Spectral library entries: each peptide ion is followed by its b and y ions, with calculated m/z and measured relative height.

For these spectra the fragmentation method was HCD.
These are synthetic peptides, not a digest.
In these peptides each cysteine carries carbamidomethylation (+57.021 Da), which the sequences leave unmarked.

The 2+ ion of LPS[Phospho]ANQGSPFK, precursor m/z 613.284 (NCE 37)
147.113 ... 42 = y1
211.144 ... 21 = b2
294.181 ... 19 = y2
378.142 ... 6 = b3
391.234 ... 100 = y3
478.266 ... 22 = y4
535.287 ... 38 = y5
556.742 ... 28 = y10 2+
563.223 ... 3 = b5
663.346 ... 20 = y6
691.281 ... 2 = b6
777.389 ... 20 = y7
848.426 ... 22 = y8
1015.424 ... 16 = y9

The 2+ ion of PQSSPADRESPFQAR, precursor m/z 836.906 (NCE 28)
175.119 ... 66 = y1
226.119 ... 40 = b2
246.156 ... 13 = y2
400.183 ... 13 = b4
495.759 ... 100 = y8 2+
618.336 ... 32 = y5
637.318 ... 19 = y11 2+
683.299 ... 76 = b7
705.368 ... 58 = y6
714.331 ... 24 = b13 2+
724.350 ... 22 = y13 2+
788.379 ... 20 = y14 2+
834.410 ... 36 = y7
968.443 ... 29 = b9
990.512 ... 79 = y8
1498.692 ... 29 = b14

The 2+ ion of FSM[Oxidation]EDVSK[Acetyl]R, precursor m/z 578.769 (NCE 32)
175.119 ... 31 = y1
235.108 ... 18 = b2
345.224 ... 15 = y2
382.143 ... 12 = b3
432.257 ... 79 = y3
461.719 ... 26 = y7 2+
505.235 ... 16 = y8 2+
511.186 ... 3 = b4
531.325 ... 58 = y4
626.213 ... 6 = b5
646.352 ... 79 = y5
775.394 ... 100 = y6
922.430 ... 24 = y7
1009.462 ... 16 = y8

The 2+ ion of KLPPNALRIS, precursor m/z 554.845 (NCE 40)
106.050 ... 7 = y1
219.134 ... 5 = y2
242.186 ... 5 = b2
367.732 ... 1 = b7 2+
375.235 ... 4 = y3
385.730 ... 54 = y7 2+
434.256 ... 100 = y8 2+
488.319 ... 6 = y4
559.356 ... 14 = y5
673.399 ... 29 = y6
770.452 ... 81 = y7
867.505 ... 60 = y8
980.589 ... 6 = y9

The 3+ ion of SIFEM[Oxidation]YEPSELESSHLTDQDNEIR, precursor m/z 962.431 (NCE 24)
175.119 ... 3 = y1
201.123 ... 13 = b2
288.203 ... 2 = y2
348.192 ... 7 = b3
477.234 ... 7 = b4
531.289 ... 3 = y4
624.270 ... 7 = b5
707.831 ... 5 = y12 2+
772.353 ... 2 = y13 2+
774.374 ... 5 = y6
787.333 ... 5 = b6
828.895 ... 5 = y14 2+
889.401 ... 3 = y7
916.376 ... 7 = b7
936.932 ... 3 = y16 2+
985.458 ... 100 = y17 2+
990.449 ... 7 = y8
1049.980 ... 34 = y18 2+
1103.533 ... 5 = y9
1131.511 ... 39 = y19 2+
1205.029 ... 23 = y20 2+
1240.592 ... 2 = y10
1269.550 ... 11 = y21 2+
1343.085 ... 10 = y22 2+

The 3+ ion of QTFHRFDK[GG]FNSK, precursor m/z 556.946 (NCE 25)
147.113 ... 11 = y1
230.114 ... 13 = b2
234.145 ... 9 = y2
348.188 ... 3 = y3
466.722 ... 5 = b7 2+
495.256 ... 7 = y4
500.248 ... 4 = y7 2+
578.299 ... 33 = y8 2+
646.828 ... 41 = y9 2+
661.325 ... 4 = b9 2+
670.342 ... 3 = b5
718.347 ... 4 = b10 2+
720.363 ... 100 = y10 2+
737.394 ... 15 = y5
761.863 ... 13 = b11 2+
770.886 ... 50 = y11 2+
852.421 ... 5 = y6
999.489 ... 6 = y7

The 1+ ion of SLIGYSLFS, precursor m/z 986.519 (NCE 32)
201.123 ... 100 = b2
253.118 ... 46 = y2
314.207 ... 35 = b3
371.229 ... 88 = b4
534.292 ... 30 = b5
621.324 ... 22 = b6